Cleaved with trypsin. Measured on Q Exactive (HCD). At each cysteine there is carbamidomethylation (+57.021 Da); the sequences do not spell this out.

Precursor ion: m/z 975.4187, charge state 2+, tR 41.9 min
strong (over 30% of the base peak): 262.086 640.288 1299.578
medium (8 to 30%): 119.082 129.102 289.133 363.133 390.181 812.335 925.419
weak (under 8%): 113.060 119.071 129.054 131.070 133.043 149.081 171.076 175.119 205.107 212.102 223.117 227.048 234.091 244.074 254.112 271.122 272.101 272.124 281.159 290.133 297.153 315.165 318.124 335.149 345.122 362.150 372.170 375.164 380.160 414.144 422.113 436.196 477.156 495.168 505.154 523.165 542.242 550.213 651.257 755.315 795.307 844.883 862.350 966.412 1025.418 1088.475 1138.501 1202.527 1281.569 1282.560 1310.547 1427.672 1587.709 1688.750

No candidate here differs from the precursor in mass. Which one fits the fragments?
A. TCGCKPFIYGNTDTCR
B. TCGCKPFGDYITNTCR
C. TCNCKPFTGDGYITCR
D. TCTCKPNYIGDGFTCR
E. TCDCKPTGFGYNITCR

The answer is D, TCTCKPNYIGDGFTCR.

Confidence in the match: near certain
Fragment assignments:
mz,ion
133.043,imm(C(cam))
175.119,y1+
212.102,internal-PN
234.091,a2+
244.074,b2-H2O+
262.086,b2+
289.133,internal-CK
318.124,y2-NH3+
335.149,y2+
345.122,b3-H2O+
363.133,b3+
372.170,internal-TCK-H2O
375.164,internal-PNY
390.181,internal-TCK
422.113,internal-CTC
436.196,y3+
495.168,a4+
505.154,b4-H2O+
523.165,b4+
550.213,internal-CTCK
640.288,y5+
651.257,b5+
755.315,y6+
795.307,y7-NH3+
812.335,y7+
844.883,y14++
862.350,b7+
925.419,y8+
966.412,prec-H2O++
1025.418,b8+
1088.475,y9+
1138.501,b9+
1202.527,y10+
1281.569,y11-H2O+
1282.560,y11-NH3+
1299.578,y11+
1310.547,b11+
1427.672,y12+
1587.709,y13+
1688.750,y14+